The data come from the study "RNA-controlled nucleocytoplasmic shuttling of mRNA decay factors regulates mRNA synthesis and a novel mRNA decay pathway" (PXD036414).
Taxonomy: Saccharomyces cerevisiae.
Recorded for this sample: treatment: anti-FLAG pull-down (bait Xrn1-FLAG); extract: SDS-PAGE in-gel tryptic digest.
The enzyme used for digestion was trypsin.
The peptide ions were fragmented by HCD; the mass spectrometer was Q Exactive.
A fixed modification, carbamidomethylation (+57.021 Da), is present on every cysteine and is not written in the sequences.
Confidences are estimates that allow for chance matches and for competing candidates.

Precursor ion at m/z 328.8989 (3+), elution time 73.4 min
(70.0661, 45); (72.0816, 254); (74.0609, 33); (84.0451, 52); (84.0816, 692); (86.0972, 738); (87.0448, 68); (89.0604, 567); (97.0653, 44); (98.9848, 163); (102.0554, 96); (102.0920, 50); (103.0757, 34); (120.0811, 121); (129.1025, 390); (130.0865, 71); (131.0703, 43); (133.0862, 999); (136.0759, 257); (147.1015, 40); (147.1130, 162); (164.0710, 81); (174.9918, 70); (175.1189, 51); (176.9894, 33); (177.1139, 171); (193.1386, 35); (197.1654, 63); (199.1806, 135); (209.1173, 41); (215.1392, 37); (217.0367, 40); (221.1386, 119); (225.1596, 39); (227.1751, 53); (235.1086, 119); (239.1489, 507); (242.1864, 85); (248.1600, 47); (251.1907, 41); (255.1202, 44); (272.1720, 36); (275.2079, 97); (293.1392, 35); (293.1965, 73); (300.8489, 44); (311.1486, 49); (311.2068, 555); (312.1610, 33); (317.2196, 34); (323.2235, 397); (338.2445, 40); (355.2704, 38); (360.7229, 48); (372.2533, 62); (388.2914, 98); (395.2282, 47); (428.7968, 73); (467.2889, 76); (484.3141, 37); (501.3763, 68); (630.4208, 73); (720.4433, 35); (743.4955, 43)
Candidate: KLLELLKK
ID confidence: 80%
Other possibilities: KILEILKK (prob. 15%)
Observed mass: 983.675 Da
Ion assignments under the best match:
| m/z | ion |
|---|---|
| 86.10 | imm L/I |
| 84.08 | imm K-NH3 |
| 323.22 | parent-NH3 3+ |
| 129.10 | y1-H2O |
| 147.11 | y1 |
| 388.29 | y3 |
| 275.21 | y2 |
| 102.06 | imm E |
| 242.19 | b2 |
| 467.29 | b4-NH3 |
| 630.42 | y5 |
| 428.80 | y7 2+ |
| 130.09 | y1-NH3 |
| 501.38 | y4 |
| 372.25 | y6 2+ |
| 84.05 | imm E-H2O |
| 743.50 | y6 |
| 251.19 | y4 2+ |
| 338.24 | b3-NH3 |
| 225.16 | b2-NH3 |
| 355.27 | b3 |
| 484.31 | b4 |
| 74.06 | y1 2+ |